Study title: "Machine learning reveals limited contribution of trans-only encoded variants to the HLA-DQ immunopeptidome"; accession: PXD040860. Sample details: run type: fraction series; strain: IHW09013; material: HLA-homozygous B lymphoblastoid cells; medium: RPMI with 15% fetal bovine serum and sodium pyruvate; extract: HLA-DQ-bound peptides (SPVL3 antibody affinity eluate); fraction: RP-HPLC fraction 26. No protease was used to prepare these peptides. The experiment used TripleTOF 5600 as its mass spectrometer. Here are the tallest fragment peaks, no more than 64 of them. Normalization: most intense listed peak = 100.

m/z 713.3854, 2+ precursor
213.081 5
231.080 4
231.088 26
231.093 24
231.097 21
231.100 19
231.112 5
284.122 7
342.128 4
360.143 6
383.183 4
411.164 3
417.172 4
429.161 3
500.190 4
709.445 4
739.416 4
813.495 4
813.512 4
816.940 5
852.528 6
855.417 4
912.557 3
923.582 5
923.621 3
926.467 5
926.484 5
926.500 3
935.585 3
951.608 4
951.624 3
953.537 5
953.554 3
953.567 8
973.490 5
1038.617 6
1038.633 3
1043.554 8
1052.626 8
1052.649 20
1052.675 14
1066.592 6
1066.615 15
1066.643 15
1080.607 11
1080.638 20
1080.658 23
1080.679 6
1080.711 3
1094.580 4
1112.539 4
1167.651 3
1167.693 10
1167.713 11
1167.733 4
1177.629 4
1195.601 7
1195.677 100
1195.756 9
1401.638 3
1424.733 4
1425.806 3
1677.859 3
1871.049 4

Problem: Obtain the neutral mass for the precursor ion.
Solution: Computed: 1424.756 Da. Method: (m/z − 1.00728) × 2.

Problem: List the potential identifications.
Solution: {"DPAVIRSLTLEPD": "99%"}

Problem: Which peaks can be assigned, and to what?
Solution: {"b2": 213.081, "y2": 231.097, "b3": 284.122, "y3-H2O": 342.128, "y3": 360.143, "b4": 383.183, "b7": 739.416, "b9": 953.537, "a10": 1038.617, "y9": 1043.554, "b10": 1066.615, "a11": 1167.651, "b11-H2O": 1177.629, "b11": 1195.677}

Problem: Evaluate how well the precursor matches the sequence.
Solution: The calculated value is m/z 713.3828, and the resulting error is +3.6 ppm.

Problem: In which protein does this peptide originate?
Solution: Ganglioside GM2 activator (GM2A, P17900), residues 44 to 56.